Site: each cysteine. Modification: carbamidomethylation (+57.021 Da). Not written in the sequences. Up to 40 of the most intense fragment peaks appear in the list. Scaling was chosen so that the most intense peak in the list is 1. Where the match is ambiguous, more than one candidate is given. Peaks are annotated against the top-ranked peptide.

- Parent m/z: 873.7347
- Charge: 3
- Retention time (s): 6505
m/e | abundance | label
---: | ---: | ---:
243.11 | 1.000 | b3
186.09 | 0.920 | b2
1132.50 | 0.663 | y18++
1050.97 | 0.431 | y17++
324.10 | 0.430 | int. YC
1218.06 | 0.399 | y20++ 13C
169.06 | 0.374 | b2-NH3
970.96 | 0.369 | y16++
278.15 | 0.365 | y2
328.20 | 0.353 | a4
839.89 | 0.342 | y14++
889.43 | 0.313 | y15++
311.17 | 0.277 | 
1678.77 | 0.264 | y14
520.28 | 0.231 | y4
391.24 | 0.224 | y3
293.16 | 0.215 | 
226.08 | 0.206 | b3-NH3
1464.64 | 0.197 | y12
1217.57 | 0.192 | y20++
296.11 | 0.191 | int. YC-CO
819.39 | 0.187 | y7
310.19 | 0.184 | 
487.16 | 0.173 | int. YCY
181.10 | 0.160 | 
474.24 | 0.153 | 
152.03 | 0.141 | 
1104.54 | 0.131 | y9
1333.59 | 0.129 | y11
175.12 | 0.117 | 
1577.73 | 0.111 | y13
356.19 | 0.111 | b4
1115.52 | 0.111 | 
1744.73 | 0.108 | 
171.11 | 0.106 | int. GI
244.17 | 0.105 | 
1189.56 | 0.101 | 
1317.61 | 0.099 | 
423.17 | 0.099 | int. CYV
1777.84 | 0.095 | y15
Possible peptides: {"GQGIYCYVTLMNDREPSDELMK": 0.99}
Modified residues: only the fixed ones
Molecular formula: C111H175N29O38S3
Precursor mass error: +0.3 ppm
Share of listed intensity explained: 83%
Cleavages seen: 15 of 21
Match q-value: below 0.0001
Protein match: Acetyl-coenzyme A synthetase (acs, Q5LSF5)
Species: Ruegeria pomeroyi

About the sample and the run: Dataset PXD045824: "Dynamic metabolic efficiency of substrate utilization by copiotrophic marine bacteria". The study's record names Alteromonas macleodii and Ruegeria pomeroyi DSS-3. Experimental condition: strain: DSS-3; material: cells; medium: glucose + acetate. The proteins underwent trypsin digestion. What were the spectra measured on? Orbitrap Fusion.